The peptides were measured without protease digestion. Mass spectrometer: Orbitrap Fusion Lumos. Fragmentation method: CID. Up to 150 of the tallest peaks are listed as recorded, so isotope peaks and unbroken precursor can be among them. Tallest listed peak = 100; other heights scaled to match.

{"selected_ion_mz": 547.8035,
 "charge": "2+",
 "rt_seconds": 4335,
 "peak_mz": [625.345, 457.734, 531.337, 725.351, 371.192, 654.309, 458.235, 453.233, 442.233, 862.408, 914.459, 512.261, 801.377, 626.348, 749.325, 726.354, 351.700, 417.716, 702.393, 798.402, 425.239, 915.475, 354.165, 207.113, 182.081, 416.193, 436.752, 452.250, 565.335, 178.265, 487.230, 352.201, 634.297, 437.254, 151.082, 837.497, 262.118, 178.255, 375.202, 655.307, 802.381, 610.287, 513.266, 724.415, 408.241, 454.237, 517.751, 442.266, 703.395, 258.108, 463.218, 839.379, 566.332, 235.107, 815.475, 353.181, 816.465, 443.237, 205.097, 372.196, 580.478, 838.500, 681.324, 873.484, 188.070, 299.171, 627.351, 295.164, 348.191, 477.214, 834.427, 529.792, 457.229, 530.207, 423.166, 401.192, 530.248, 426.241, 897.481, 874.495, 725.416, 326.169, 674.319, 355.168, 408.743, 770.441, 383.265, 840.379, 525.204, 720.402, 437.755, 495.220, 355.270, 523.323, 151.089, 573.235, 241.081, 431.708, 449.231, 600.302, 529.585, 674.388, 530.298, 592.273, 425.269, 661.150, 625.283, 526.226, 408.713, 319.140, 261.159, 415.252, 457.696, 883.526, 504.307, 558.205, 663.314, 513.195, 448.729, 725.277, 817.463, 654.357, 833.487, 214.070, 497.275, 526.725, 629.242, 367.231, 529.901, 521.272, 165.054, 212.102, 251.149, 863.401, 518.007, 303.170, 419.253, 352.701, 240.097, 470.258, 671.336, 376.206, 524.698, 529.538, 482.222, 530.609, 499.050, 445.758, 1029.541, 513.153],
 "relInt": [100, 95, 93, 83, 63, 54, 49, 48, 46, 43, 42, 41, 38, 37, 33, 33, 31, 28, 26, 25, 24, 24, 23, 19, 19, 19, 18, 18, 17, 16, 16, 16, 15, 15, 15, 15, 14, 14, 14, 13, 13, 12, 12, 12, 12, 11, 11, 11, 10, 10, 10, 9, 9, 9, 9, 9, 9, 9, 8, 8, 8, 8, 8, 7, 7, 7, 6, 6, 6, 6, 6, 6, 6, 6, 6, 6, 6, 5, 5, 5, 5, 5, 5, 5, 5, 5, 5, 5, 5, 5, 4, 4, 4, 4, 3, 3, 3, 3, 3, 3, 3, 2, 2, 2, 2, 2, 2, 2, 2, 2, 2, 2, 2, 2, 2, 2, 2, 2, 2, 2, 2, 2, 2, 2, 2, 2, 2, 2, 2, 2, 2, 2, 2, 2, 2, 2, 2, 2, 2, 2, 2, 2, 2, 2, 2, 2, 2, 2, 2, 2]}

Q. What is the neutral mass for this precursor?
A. 1093.592 Da, calculated as (m/z − 1.00728) × 2.

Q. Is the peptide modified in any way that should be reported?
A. No, none.

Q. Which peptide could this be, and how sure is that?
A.
1. QELVIHIGW, very high

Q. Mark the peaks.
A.
- 205.097: y1+
- 262.118: y2+
- 375.202: y3+
- 512.261: y4+
- 625.345: y5+
- 724.415: y6+
- 837.497: y7+
- 419.253: y7++
- 258.108: b2+
- 371.192: b3+
- 470.258: b4+
- 720.402: b6+
- 833.487: b7+
- 445.758: b8++
- 240.097: b2-H2O+
- 241.081: b2-NH3+
- 353.181: b3-H2O+
- 354.165: b3-NH3+
- 452.250: b4-H2O+
- 453.233: b4-NH3+
- 565.335: b5-H2O+
- 702.393: b6-H2O+
- 351.700: b6-H2O++
- 815.475: b7-H2O+
- 816.465: b7-NH3+
- 408.241: b7-H2O++
- 873.484: b8-NH3+
- 436.752: b8-H2O++
- 442.266: a4+
- 352.201: b6-H2O++ M+1
- 352.701: b6-H2O++ M+2
- 355.168: b3-NH3+ M+1
- 372.196: b3+ M+1
- 376.206: y3+ M+1
- 408.743: b7-H2O++ M+1
- 437.254: b8-H2O++ M+1
- 437.755: b8-H2O++ M+2
- 454.237: b4-NH3+ M+1
- 513.266: y4+ M+1
- 626.348: y5+ M+1
- 627.351: y5+ M+2
- 703.395: b6-H2O+ M+1
- 725.416: y6+ M+1
- 817.463: b7-NH3+ M+1
- 838.500: y7+ M+1
- 874.495: b8-NH3+ M+1
Apparently also in the isolation window: QEIPGEFIY (2+), giving y1+ 182.081, y2+ 295.164, y3+ 442.233, b6+ 654.309, y6+ 725.351, b7+ 801.377, b8+ 914.459